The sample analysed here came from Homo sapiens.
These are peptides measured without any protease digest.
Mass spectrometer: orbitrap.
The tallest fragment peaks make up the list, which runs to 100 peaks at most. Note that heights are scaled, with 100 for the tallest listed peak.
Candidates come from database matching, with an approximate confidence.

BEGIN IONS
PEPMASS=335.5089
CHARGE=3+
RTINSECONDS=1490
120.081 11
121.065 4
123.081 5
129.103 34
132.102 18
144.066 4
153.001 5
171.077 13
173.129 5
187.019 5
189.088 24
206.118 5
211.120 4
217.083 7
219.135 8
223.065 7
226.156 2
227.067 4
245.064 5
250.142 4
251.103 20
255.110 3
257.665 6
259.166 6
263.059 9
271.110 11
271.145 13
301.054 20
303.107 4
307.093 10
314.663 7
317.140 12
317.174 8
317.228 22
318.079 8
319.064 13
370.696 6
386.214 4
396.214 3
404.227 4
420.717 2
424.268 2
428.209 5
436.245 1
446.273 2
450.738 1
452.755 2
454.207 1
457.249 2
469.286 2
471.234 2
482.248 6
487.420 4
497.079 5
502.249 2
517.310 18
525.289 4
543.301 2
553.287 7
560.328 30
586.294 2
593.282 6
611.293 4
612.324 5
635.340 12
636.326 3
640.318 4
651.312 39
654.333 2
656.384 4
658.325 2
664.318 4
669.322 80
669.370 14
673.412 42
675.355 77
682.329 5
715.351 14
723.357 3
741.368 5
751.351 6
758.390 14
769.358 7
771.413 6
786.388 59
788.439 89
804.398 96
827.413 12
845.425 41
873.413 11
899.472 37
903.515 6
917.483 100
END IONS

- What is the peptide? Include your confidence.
  - SEDRARASL: 99%

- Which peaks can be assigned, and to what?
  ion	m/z
y1	132.102
a2	189.088
b2	217.083
y2	219.135
y7-NH3^2+	386.214
b8-H2O^2+	428.209
y4	446.273
y5	517.310
y6-NH3	656.384
y6	673.412
b6	715.351
a7	758.390
b7-NH3	769.358
y7-NH3	771.413
b7	786.388
y7	788.439
a8	845.425
b8	873.413
y8-H2O	899.472
y8	917.483